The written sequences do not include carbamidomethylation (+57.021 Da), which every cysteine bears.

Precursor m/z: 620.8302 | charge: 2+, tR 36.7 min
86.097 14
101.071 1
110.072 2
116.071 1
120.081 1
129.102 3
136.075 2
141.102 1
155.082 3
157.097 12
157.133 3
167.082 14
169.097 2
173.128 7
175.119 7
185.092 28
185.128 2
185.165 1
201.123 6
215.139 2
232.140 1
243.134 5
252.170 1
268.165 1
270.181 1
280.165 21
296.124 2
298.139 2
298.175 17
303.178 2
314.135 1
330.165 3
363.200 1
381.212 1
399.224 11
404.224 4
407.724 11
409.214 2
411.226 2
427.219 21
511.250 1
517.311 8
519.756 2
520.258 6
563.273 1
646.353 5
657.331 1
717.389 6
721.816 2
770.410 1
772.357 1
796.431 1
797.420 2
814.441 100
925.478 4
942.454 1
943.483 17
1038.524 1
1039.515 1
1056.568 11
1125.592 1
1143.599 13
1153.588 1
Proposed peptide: PSLEPAEITAGR
Posterior probability: 99%
Close rivals: none in contention
Monoisotopic mass: 1239.6459 Da
Precursor mass error: -0.1 ppm
Backbone bonds with an ion: 11 of 11
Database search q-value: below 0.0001
Source protein: Acetyltransferase (FRAAL1305, Q0RR56)
Position in protein: 2-13
Measured neutral mass: 1239.646 Da
Explained peaks: {"814.441": "y8", "185.092": "b2", "427.219": "b4", "280.165": "b3-H2O", "298.175": "b3", "943.483": "y9", "86.097": "imm(L/I)", "167.082": "b2-H2O", "1143.599": "y11", "157.097": "a2", "1056.568": "y10", "399.224": "a4", "407.724": "y8++", "517.311": "y5", "173.128": "internal SL-CO", "175.119": "y1", "201.123": "internal SL", "717.389": "y7", "243.134": "internal LE", "646.353": "y6", "404.224": "y4", "925.478": "y9-H2O", "330.165": "internal SLE", "298.139": "internal EPA", "215.139": "internal IT", "797.420": "y8-NH3", "303.178": "y3", "169.097": "internal PA", "411.226": "internal LEPA", "1125.592": "y11-H2O", "270.181": "a3", "796.431": "y8-H2O", "232.140": "y2", "141.102": "internal PA-CO"}

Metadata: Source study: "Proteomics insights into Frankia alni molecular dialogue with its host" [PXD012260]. Sample species: Frankia alni ACN14a. Recorded for this sample: strain: ACN14a. Digestion of the proteins employed trypsin. Instrument = Q Exactive.